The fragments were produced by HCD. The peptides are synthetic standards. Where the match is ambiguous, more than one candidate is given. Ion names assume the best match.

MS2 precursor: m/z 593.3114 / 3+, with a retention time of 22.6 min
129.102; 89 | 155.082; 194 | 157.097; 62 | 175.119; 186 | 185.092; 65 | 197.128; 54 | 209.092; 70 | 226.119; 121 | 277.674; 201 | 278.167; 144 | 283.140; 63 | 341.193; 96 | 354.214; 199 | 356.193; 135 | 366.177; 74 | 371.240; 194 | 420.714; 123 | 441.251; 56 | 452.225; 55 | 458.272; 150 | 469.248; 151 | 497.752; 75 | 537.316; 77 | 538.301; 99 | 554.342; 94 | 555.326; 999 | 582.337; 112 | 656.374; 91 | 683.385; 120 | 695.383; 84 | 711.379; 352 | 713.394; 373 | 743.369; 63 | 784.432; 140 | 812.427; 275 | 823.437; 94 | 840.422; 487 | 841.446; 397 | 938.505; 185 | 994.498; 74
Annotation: internal PG at 155.082 | a2 at 157.097 | y1 at 175.119 | b2 at 185.092 | internal PV at 197.128 | internal PGA at 226.119 | y5++ at 278.167 | internal PGAG at 283.140 | b3 at 341.193 | y3-NH3 at 354.214 | b6++ at 356.193 | y3 at 371.240 | b7++ at 420.714 | b4-NH3 at 452.225 | y4 at 458.272 | b4 at 469.248 | b9++ at 497.752 | y5-H2O at 537.316 | y5-NH3 at 538.301 | a5 at 554.342 | y5 at 555.326 | b5 at 582.337 | y6 at 656.374 | a6 at 683.385 | y7-H2O at 695.383 | b6 at 711.379 | y7 at 713.394 | y8 at 784.432 | a7 at 812.427 | y9-H2O at 823.437 | b7 at 840.422 | y9 at 841.446 | y10 at 938.505 | b9 at 994.498
Call: PSRQLEEPGAGTPSPVR
Chance of being right: 99%
Other contenders: -
Elemental formula: C75H124N24O26 | Calculated monoisotopic mass: 1776.9119 Da | Residues the ladder does not order: P1-S2, P15-V16